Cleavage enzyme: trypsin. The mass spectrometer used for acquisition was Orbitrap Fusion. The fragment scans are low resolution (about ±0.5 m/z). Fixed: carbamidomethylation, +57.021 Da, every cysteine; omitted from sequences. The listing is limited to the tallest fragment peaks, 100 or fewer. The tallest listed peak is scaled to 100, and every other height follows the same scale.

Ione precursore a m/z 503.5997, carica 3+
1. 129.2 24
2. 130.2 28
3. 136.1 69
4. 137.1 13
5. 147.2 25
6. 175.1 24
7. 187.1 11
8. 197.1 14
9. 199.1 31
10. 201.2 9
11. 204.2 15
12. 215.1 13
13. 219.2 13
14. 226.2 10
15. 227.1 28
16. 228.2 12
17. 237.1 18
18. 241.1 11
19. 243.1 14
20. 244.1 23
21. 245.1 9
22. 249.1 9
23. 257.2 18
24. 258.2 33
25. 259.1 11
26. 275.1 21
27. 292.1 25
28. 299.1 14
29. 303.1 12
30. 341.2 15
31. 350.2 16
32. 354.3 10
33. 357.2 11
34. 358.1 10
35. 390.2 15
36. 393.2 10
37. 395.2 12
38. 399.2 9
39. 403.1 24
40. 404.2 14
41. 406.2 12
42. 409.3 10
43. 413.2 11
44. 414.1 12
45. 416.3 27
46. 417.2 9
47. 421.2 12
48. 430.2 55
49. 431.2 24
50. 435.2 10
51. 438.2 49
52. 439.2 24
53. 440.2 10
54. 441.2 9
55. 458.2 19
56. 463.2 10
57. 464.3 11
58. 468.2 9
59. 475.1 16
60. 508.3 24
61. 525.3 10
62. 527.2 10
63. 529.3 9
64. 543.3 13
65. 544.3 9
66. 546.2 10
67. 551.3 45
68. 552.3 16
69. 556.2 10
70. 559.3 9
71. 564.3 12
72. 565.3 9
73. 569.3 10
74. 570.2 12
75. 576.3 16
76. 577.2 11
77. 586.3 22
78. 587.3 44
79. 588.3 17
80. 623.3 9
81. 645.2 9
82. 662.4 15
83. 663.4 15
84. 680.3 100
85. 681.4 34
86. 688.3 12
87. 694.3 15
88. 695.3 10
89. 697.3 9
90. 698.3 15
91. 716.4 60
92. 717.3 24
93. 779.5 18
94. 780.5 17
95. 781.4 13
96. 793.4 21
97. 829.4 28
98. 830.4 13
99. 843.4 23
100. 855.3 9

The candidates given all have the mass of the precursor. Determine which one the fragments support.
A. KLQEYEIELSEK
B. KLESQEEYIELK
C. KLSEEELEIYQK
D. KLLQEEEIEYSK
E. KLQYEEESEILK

C
Totals of matched b and y ions: 5 for A, 7 for B, 12 for C, 3 for D and 6 for E.

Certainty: 99%
Interpreted peaks: y1 (147.2); y2 (275.1); y3 (438.2); y4 (551.3); y5 (680.3); y6 (793.4); b4 (458.2); b5 (587.3); b6 (716.4); b7 (829.4); y2-NH3 (258.2); y3-NH3 (421.2); y5-H2O (662.4); b5-H2O (569.3); immonium Y (136.1); y4 isotope (552.3); b5 isotope (588.3); y5 isotope (681.4); b6 isotope (717.3); b7 isotope (830.4)